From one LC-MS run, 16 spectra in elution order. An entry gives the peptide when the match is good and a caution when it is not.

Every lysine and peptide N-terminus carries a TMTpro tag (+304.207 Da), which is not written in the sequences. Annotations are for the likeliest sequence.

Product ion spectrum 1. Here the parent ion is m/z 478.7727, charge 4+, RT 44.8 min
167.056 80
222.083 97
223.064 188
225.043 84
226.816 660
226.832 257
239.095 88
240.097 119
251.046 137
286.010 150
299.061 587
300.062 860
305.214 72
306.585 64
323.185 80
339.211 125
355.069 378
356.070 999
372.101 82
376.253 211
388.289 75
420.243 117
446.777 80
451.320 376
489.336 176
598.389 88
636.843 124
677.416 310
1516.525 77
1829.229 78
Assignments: 451.32 y1, 339.21 y3++, 376.25 b1, 489.34 b2, 677.42 b4, 305.21 intact tag
Putative peptide: AITSSAGNQTPEK
Reliability: 0.90
PTMs: only the fixed ones
Molecular formula: C69[13C]14H140N18[15N]4O28
Precursor mass error: +3.1 ppm
Observed mass: 1911.062 Da
Order taken from the database: T3-S4, S5-T10, P11-E12

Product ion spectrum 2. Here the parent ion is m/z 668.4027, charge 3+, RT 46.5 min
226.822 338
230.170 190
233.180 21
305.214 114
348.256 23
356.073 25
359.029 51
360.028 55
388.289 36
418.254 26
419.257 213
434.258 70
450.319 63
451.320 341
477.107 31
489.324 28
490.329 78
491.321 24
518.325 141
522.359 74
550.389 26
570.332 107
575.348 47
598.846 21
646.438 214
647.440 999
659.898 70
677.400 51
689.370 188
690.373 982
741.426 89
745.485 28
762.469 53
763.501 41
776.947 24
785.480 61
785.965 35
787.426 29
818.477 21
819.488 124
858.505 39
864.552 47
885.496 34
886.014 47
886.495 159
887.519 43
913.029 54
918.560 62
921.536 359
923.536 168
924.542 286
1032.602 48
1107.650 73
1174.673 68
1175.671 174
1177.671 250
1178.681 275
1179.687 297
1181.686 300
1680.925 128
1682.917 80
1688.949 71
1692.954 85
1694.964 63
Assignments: 451.32 y1, 522.36 y2, 763.50 y4, 864.55 y5, 785.48 y9++, 434.26 b1, 570.33 b5++, 677.40 b7++, 741.43 b8++, 776.95 b9++, 305.21 intact tag
Putative peptide: EASKDTLQAK
Reliability: 0.90
PTMs: only the fixed ones
Molecular formula: C69[13C]21H154N16[15N]6O27
Precursor mass error: -0.9 ppm
Observed mass: 2002.186 Da
Order taken from the database: A2-D5

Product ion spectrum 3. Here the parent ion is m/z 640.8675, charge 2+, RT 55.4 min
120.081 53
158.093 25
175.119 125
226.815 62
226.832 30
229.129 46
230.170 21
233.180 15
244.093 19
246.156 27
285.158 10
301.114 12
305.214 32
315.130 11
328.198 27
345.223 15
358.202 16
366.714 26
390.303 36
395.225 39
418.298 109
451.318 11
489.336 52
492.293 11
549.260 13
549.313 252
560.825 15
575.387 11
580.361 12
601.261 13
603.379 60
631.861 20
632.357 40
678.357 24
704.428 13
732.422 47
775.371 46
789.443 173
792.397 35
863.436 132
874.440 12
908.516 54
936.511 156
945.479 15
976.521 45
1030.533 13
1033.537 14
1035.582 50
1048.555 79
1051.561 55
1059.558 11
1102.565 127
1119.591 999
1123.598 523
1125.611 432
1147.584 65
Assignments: 175.12 y1, 246.16 y2, 345.22 y3, 492.29 y4, 549.31 y5, 678.36 y6, 792.40 y7, 863.44 y8, 418.30 b1, 489.34 b2, 603.38 b3, 732.42 b4, 789.44 b5, 936.51 b6, 1035.58 b7, 158.09 y1-NH3, 229.13 y2-NH3, 328.20 y3-NH3, 775.37 y7-NH3, 390.30 a1, 575.39 a3, 704.43 a4, 908.52 a6, 631.86 precursor-H2O++, 632.36 precursor-NH3++, 301.11 int(NEG), 315.13 int(ANE), 120.08 immonium F, 305.21 intact tag
Putative peptide: LANEGFVAR
Reliability: 0.99
PTMs: only the fixed ones
Molecular formula: C51[13C]7H94N14[15N]2O16
Precursor mass error: -0.4 ppm
Observed mass: 1279.720 Da
Order taken from the database: none

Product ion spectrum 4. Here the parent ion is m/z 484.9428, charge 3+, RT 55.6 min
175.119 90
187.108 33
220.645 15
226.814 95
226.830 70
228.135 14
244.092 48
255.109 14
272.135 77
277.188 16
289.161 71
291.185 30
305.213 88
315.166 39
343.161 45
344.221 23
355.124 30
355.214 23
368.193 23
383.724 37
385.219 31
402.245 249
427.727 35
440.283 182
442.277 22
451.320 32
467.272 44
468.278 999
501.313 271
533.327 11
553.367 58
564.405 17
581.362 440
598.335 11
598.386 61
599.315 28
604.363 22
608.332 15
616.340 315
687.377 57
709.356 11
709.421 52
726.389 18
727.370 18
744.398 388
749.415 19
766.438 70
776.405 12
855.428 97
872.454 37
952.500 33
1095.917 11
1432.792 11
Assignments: 175.12 y1, 289.16 y2, 402.25 y3, 501.31 y4, 616.34 y5, 687.38 y6, 744.40 y7, 872.45 y8, 468.28 b1, 581.36 b2, 709.42 b3, 766.44 b4, 952.50 b6, 272.14 y2-NH3, 385.22 y3-NH3, 598.34 y5-H2O, 599.32 y5-NH3, 726.39 y7-H2O, 727.37 y7-NH3, 855.43 y8-NH3, 427.73 y8-H2O++, 749.42 b4-NH3, 440.28 a1, 553.37 a2, 228.14 int(IN), 244.09 int(GAD), 343.16 int(GADV), 305.21 intact tag
Putative peptide: YIQGADVINR
Reliability: 0.99
PTMs: only the fixed ones
Molecular formula: C58[13C]7H106N16[15N]2O19
Precursor mass error: +0.6 ppm
Observed mass: 1451.807 Da
Order taken from the database: none

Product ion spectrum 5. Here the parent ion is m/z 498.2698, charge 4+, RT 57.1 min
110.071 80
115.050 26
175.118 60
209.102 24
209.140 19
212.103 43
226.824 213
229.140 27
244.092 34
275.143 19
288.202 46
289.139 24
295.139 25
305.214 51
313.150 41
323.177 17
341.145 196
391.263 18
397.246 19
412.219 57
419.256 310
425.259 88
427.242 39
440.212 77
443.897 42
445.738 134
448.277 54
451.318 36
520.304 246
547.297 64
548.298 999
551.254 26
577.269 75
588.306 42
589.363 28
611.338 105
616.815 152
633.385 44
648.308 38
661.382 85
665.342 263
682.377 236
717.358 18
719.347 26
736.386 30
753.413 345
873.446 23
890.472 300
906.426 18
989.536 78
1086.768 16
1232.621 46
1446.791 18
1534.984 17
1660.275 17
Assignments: 175.12 y1, 288.20 y2, 425.26 y3, 611.34 y4, 682.38 y5, 753.41 y6, 890.47 y7, 445.74 y7++, 989.54 y8, 588.31 y10++, 1232.62 y11, 616.82 y11++, 665.34 y12++, 443.90 y12+++, 419.26 b1, 548.30 b2, 661.38 b3, 736.39 y6-NH3, 873.45 y7-NH3, 391.26 a1, 520.30 a2, 633.39 a3, 115.05 int(GG), 209.10 int(HA), 212.10 int(PGG), 244.09 int(GGE), 341.15 int(PGGE), 440.21 int(PGGEV), 577.27 int(PGGEVH), 110.07 immonium H, 305.21 intact tag
Putative peptide: NELPGGEVHAAWHLR
Reliability: 0.99
PTMs: only the fixed ones
Molecular formula: C83[13C]7H137N25[15N]2O24
Precursor mass error: -0.2 ppm
Observed mass: 1989.050 Da
Order taken from the database: G6-E7

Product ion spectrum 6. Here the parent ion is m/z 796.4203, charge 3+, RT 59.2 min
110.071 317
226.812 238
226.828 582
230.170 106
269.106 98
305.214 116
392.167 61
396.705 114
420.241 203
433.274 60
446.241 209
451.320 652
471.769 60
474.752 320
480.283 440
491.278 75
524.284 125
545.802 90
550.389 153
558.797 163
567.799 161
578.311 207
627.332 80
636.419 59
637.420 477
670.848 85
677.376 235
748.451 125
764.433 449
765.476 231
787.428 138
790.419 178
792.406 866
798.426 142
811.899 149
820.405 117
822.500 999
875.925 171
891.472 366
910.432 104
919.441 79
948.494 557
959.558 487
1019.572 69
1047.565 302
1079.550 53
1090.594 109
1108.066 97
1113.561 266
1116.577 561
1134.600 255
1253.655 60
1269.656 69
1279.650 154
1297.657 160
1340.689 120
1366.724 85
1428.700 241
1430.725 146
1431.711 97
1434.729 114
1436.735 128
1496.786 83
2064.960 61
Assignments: 451.32 y1, 550.39 y2, 637.42 y3, 765.48 y4, 822.50 y5, 959.56 y6, 480.28 y6++, 1090.59 y7, 545.80 y7++, 1253.66 y8, 627.33 y8++, 1340.69 y9, 670.85 y9++, 1496.79 y11, 798.43 y12++, 420.24 b1, 491.28 b2, 578.31 b3, 677.38 b4, 792.41 b5, 891.47 b6, 948.49 b7, 1047.57 b8, 1134.60 b9, 1297.66 b10, 1428.70 b11, 811.90 b13++, 875.93 b14++, 919.44 b15++, 748.45 y4-NH3, 471.77 y6-NH3++, 1116.58 b9-H2O, 1279.65 b10-H2O, 910.43 b15-H2O++, 1019.57 a8, 1269.66 a10, 790.42 precursor-H2O+++, 269.11 int(MH), 110.07 immonium H, 305.21 intact tag
Putative peptide: DASVDVGVSYMHGQSVK
Reliability: 0.99
PTMs: only the fixed ones
Molecular formula: C91[13C]14H169N23[15N]4O33S
Precursor mass error: -2.4 ppm
Observed mass: 2386.239 Da
Order taken from the database: none

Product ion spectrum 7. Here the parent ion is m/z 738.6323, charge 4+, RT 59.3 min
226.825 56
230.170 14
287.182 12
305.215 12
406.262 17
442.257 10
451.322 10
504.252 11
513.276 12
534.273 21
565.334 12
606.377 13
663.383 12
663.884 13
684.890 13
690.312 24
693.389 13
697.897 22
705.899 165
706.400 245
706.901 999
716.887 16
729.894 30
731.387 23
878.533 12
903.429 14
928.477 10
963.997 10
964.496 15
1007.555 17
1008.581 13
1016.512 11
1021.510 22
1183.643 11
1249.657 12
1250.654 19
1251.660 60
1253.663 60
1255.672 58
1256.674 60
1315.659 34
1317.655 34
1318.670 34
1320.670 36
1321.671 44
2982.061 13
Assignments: 928.48 y16++, 964.00 y17++, 513.28 b6++, 442.26 y3-H2O, 1321.67 b9-H2O, 1016.51 b16-H2O++, 305.22 intact tag, 964.50 y17++ isotope
Putative peptide: QINNHNANEAINHGFALVTEERR
Reliability: 0.60
Observed mass: 2950.500 Da

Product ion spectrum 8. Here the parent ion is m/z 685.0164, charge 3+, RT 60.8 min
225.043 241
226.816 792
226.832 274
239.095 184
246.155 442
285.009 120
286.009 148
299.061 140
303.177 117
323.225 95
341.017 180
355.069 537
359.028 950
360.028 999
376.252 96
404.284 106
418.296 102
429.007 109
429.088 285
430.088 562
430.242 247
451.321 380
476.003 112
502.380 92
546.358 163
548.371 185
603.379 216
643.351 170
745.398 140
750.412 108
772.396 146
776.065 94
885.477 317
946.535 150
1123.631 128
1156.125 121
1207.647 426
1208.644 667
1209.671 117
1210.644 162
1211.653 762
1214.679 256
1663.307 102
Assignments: 246.16 y2, 430.24 y4, 643.35 y6, 772.40 y7, 885.48 y8, 376.25 b1, 546.36 b3, 603.38 b4, 750.41 b5
Putative peptide: AGLGM[Oxidation]M[Oxidation]DGVLENVPSAR
Reliability: 0.99
PTMs: oxidation on M5 and oxidation on M6
Molecular formula: C79[13C]7H146N22[15N]2O29S2
Precursor mass error: -1.5 ppm
Observed mass: 2052.027 Da
Order taken from the database: G2-L3, M6-V9, N12-V13, P14-S15, A16-R17

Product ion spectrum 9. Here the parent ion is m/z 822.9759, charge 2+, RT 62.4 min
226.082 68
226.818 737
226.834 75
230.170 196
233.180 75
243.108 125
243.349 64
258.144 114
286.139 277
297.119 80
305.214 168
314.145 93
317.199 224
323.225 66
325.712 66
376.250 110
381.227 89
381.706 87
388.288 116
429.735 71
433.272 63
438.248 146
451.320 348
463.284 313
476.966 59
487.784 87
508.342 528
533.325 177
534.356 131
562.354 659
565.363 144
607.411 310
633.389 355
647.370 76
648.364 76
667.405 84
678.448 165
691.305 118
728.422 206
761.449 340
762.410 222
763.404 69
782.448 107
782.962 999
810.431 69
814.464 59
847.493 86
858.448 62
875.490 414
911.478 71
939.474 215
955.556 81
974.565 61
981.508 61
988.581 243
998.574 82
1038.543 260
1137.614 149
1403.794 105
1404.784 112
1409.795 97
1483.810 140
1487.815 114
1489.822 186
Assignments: 451.32 y1, 508.34 y2, 607.41 y3, 533.33 b2, 647.37 b3, 810.43 b4, 939.47 b5, 1038.54 b6, 1137.61 b7, 911.48 a5, 814.46 precursor-NH3++, 305.21 intact tag
Putative peptide: IDNYEVVGK
Reliability: 0.99
PTMs: only the fixed ones
Molecular formula: C62[13C]14H123N13[15N]4O22
Precursor mass error: -0.4 ppm
Observed mass: 1643.937 Da
Order taken from the database: I1-D2

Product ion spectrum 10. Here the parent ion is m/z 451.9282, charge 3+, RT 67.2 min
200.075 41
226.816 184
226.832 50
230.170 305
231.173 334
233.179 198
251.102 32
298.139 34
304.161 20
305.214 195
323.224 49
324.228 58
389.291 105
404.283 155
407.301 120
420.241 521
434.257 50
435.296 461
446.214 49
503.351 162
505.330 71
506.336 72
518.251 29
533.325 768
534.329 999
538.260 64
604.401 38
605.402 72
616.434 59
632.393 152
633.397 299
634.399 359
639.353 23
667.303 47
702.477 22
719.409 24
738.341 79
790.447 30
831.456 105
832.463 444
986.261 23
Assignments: 304.16 y2, 538.26 y4, 667.30 y5, 738.34 y6, 404.28 b1, 503.35 b2, 616.43 b3, 305.21 intact tag
Putative peptide: VVIAESFER
Reliability: 0.90
PTMs: only the fixed ones
Molecular formula: C55[13C]7H101N13[15N]2O18
Precursor mass error: +0.2 ppm
Observed mass: 1352.763 Da
Order taken from the database: S6-F7, E8-R9

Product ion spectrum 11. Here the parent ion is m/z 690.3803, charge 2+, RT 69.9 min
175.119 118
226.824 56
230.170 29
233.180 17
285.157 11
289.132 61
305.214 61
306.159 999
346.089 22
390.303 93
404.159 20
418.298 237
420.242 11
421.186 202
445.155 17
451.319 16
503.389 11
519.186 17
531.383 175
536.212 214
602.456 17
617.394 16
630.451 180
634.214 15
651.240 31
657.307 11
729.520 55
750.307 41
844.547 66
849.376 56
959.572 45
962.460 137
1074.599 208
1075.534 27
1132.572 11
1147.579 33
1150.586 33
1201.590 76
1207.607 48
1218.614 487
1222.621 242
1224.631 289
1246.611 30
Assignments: 175.12 y1, 306.16 y2, 421.19 y3, 536.21 y4, 651.24 y5, 750.31 y6, 849.38 y7, 962.46 y8, 418.30 b1, 531.38 b2, 630.45 b3, 729.52 b4, 844.55 b5, 959.57 b6, 1074.60 b7, 289.13 y2-NH3, 404.16 y3-NH3, 519.19 y4-NH3, 634.21 y5-NH3, 390.30 a1, 503.39 a2, 602.46 a3, 346.09 int(DDD), 445.16 int(VDDD), 305.21 intact tag
Putative peptide: ILVVDDDMR
Reliability: 0.99
PTMs: only the fixed ones
Molecular formula: C53[13C]7H103N13[15N]2O19S
Precursor mass error: +0.7 ppm
Observed mass: 1378.746 Da
Order taken from the database: none

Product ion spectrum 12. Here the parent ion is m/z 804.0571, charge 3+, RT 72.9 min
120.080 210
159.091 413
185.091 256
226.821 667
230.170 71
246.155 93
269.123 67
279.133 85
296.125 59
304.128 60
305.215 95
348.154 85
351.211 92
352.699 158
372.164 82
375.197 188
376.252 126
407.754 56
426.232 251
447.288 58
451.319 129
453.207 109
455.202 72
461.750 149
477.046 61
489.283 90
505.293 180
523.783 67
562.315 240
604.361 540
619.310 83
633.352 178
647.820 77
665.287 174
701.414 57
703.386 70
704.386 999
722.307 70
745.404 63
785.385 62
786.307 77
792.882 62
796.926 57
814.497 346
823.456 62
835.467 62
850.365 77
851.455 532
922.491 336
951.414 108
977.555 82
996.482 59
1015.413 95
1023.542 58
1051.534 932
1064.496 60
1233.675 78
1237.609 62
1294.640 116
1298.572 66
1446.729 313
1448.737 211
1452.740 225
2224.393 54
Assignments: 453.21 y3, 786.31 y6, 1015.41 y8, 376.25 b1, 505.29 b2, 604.36 b3, 701.41 b4, 814.50 b5, 977.56 b6, 722.31 y6-CH4SO, 850.37 y7-CH4SO, 951.41 y8-CH4SO, 1064.50 y9-CH4SO, 1298.57 y11-CH4SO, 305.22 intact tag
Putative peptide: AEVPLYASM[Oxidation]LTQAM[Oxidation]DYDR
Reliability: 0.90
PTMs: oxidation on M9 and oxidation on M14
Molecular formula: C98[13C]7H165N23[15N]2O35S2
Precursor mass error: -0.9 ppm
Observed mass: 2409.149 Da
Order taken from the database: A7-L10, T11-Q12, A13-D15, Y16-R18

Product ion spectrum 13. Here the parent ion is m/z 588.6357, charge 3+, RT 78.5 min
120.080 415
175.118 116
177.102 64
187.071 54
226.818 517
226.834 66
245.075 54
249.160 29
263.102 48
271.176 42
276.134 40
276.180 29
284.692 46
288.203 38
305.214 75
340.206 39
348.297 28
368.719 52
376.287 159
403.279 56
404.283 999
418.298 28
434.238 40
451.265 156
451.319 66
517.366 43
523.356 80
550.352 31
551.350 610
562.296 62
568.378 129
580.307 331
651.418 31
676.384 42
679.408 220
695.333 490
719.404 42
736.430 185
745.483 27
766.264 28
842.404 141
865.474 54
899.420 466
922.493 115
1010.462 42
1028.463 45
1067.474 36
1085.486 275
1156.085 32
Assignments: 175.12 y1, 288.20 y2, 451.27 y3, 580.31 y4, 695.33 y5, 842.40 y6, 899.42 y7, 1028.46 y8, 1085.49 y9, 404.28 b1, 551.35 b2, 679.41 b3, 736.43 b4, 865.47 b5, 922.49 b6, 271.18 y2-NH3, 434.24 y3-NH3, 562.30 y4-H2O, 1010.46 y8-H2O, 1067.47 y9-H2O, 719.40 b4-NH3, 376.29 a1, 523.36 a2, 651.42 a3, 187.07 int(GE), 245.08 int(DE), 263.10 int(FD), 276.13 int(FQ), 120.08 immonium F, 305.21 intact tag
Putative peptide: VFQGEGFDEYLR
Reliability: 0.99
PTMs: only the fixed ones
Molecular formula: C75[13C]7H119N17[15N]2O24
Precursor mass error: +0.1 ppm
Observed mass: 1762.885 Da
Order taken from the database: none

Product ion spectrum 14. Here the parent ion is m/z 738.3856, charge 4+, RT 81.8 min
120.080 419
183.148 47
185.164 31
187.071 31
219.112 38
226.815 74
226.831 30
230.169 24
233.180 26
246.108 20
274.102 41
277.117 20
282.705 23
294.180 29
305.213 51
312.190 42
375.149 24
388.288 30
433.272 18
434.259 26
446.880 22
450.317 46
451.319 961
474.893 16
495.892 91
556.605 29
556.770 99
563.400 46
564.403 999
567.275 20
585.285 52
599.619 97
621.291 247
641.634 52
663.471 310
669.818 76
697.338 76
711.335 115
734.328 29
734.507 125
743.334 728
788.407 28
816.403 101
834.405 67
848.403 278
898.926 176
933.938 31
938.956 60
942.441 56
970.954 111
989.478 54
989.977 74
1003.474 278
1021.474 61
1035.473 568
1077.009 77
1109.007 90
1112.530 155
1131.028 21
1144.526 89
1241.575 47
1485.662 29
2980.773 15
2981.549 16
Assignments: 451.32 y1, 564.40 y2, 282.71 y2++, 663.47 y3, 734.51 y4, 434.26 b1, 1112.53 b6, 556.77 b6++, 1241.58 b7, 621.29 b7++, 669.82 b8++, 1485.66 b9, 743.33 b9++, 848.40 b11++, 898.93 b12++, 942.44 b13++, 970.95 b14++, 1035.47 b15++, 1109.01 b16++, 1144.53 b17++, 734.33 b9-H2O++, 187.07 int(GE), 219.11 int(FA), 246.11 int(TSG), 274.10 int(SGE), 277.12 int(EF), 294.18 int(PLT-H2O), 312.19 int(PLT), 375.15 int(TSGE), 585.29 int(PLTSGE), 120.08 immonium F, 305.21 intact tag
Putative peptide: EMFREDEPM[Oxidation]PLTSGEFAVLK
Reliability: 0.99
PTMs: oxidation on M9
Molecular formula: C119[13C]14H210N26[15N]4O40S2
Precursor mass error: +0.7 ppm
Observed mass: 2949.513 Da
Order taken from the database: M2-D6, P10-L11

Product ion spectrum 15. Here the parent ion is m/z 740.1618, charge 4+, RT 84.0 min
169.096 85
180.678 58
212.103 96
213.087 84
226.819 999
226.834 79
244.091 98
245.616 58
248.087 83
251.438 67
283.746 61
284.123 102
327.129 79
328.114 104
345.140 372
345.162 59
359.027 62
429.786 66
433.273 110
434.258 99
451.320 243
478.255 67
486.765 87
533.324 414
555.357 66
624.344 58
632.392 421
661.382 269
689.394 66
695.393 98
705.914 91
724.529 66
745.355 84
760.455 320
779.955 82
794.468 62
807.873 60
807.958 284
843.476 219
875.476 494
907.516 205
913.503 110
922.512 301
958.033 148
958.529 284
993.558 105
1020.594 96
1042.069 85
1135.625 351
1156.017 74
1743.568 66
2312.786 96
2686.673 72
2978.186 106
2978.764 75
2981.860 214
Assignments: 451.32 y1, 705.91 y9++, 807.96 y11++, 843.48 y12++, 922.51 y14++, 958.03 y15++, 993.56 y16++, 1042.07 y17++, 434.26 b1, 533.32 b2, 632.39 b3, 760.46 b4, 875.48 b5, 913.50 y14-H2O++, 284.12 int(DPA), 958.53 y15++ isotope
Putative peptide: EVVQDPAAGTAGFLIEADRYVK
Reliability: 0.99
PTMs: only the fixed ones
Molecular formula: C121[13C]14H215N29[15N]4O40
Precursor mass error: +0.9 ppm
Observed mass: 2956.618 Da
Order taken from the database: G9-T10, G12-F13, L14-V21

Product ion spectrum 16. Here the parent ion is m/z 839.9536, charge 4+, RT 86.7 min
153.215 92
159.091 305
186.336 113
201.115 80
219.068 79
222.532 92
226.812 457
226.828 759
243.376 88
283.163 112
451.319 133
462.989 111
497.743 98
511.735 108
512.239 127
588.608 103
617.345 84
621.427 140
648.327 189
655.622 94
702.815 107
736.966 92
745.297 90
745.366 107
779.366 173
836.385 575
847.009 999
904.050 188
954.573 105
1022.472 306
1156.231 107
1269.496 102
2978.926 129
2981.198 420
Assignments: 451.32 y1, 621.43 y3, 847.01 y10++, 648.33 b4, 779.37 b5, 836.39 b6, 1022.47 b7, 159.09 immonium W
Putative peptide: NGGDMGWLEDATIPDELKNAGLK
Reliability: 0.90
PTMs: only the fixed ones
Molecular formula: C129[13C]21H241N31[15N]6O46S
Precursor mass error: -1.5 ppm
Observed mass: 3355.785 Da
Order taken from the database: N1-D4, L8-I13, P14-A20, G21-L22

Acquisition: Cleavage enzyme: trypsin. Spectra were acquired on Orbitrap Fusion Lumos.